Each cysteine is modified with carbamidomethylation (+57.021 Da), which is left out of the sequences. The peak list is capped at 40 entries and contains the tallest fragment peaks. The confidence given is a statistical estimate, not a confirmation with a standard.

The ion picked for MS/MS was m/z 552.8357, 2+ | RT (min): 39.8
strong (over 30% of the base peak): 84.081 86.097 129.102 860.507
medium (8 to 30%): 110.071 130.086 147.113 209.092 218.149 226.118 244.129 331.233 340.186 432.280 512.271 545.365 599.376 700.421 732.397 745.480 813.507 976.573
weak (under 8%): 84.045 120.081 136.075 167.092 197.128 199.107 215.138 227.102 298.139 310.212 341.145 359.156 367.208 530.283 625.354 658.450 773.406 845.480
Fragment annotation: 147.113 y1, 599.376 y5, 700.421 y6, 813.507 y7, 976.573 y8, 732.397 b6, 845.480 b7, 129.102 y1-H2O, 130.086 y1-NH3, 340.186 internal PEI, 84.045 E-H2O immonium, 84.081 K-NH3 immonium, 86.097 L/I immonium, 136.075 Y immonium
Call: KYLTPEIIK
Confidence in the match: 99%
Other possibilities: none in contention
Theoretical neutral mass: 1103.6590 Da
Share of listed intensity explained: 56%
Bond coverage: 7 of 8
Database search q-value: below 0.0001
Observed mass: 1103.657 Da
Order not shown by the fragments: P5-E6
Looks chimeric with: DKDSLITLAK/2 at m/z 552.32, with 218.149 y2, 244.129 b2, 331.233 y3, 359.156 b3, 432.280 y4, 545.365 y5, 658.450 y6, 745.480 y7, 773.406 b7, 860.507 y8

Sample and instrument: The sample was taken from Schistosoma mansoni. Recorded for this sample: material: esophageal fragment of adult worm; time: adult, 45 days after mouse infection. The protein sample was treated with trypsin for digestion. Which instrument? Q Exactive HF.